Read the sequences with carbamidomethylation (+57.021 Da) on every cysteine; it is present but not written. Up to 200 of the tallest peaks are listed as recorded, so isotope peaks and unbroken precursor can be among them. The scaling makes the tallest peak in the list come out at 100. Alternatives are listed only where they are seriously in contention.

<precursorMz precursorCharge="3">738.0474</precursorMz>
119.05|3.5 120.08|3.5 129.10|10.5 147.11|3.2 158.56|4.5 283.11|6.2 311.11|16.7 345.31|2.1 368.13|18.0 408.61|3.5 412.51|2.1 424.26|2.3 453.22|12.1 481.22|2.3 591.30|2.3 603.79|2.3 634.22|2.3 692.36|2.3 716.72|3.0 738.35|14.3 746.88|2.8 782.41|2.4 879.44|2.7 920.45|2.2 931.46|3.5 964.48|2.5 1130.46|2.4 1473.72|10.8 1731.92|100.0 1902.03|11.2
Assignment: M(ox)YGLPAAAIAIWHSAKPENR
P(correct): 60%
Also possible: none in contention
Measured neutral mass: 2211.120 Da
Matched peaks: 283.11 is a2, 311.11 is b2, 368.13 is b3, 424.26 is internal PAAAI, 716.72 is precursor-CH4SO³⁺, 1731.92 is y16, 1902.03 is y18

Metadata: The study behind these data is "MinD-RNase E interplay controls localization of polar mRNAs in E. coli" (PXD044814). Organism of origin: Escherichia coli. Minicells purified and lysed; anti-GFP pull-down of MS2-GFP-bound mRNA-protein complexes; on-bead trypsin digestion, C18 stage tips; nano-UPLC (Easy-nLC1000) 240-min gradient on Q Exactive Plus, HCD; MaxQuant/Perseus analysis. The sample: strain: chi1488 (minicell-producing); material: minicells (cell poles); extract: anti-GFP pull-down of MS2-GFP-bound RNA, on-bead tryptic digest. Protease used: trypsin. The instrument in this experiment was Q Exactive Plus. Fragment m/z values are singly charged equivalents where a charge could be assigned, and as recorded otherwise.